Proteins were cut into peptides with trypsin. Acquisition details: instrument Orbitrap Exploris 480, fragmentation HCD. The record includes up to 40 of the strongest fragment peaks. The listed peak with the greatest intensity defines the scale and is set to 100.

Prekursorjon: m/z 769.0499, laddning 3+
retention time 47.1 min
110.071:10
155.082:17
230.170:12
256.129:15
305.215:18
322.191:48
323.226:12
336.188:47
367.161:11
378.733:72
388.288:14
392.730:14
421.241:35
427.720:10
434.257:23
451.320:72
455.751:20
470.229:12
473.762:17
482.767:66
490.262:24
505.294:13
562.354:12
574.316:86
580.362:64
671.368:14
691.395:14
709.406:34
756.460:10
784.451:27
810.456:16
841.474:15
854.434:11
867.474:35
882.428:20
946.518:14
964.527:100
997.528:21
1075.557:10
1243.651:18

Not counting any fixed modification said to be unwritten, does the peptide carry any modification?
Yes, specifically a TMTpro tag on the N-terminus, phosphorylation on S3 and a TMTpro tag on K16.

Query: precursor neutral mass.
Taking the proton mass 1.00728 off the m/z and then multiplying by 3 gives 2304.128 Da.

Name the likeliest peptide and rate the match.
[TMTpro]-EAS[Phospho]PLGSSVEPGTEEK[TMTpro], probability 0.90

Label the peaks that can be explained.
451.32 = y1 +K[TMTpro], 580.36 = y2 +E, 709.41 = y3 +E, 810.46 = y4 +T, 867.47 = y5 +G, 964.53 = y6 +P, 482.77 = y6²⁺, 434.26 = b1 +[TMTpro]-E, 505.29 = b2 +A, 882.43 = b5 +S[Phospho]PL, 562.35 = y2-H2O, 691.40 = y3-H2O, 946.52 = y6-H2O, 473.76 = y6-H2O²⁺, 1075.56 = y7-H2O, 574.32 = b3-H3PO4, 671.37 = b4-H3PO4, 784.45 = b5-H3PO4, 841.47 = b6-H3PO4, 1243.65 = b10-H3PO4, 854.43 = a5, 155.08 = internal PG, 256.13 = internal PGT, 305.22 = intact tag

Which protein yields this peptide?
NHS-like protein 2 (NHSL2, Q5HYW2), residues 1070 to 1085.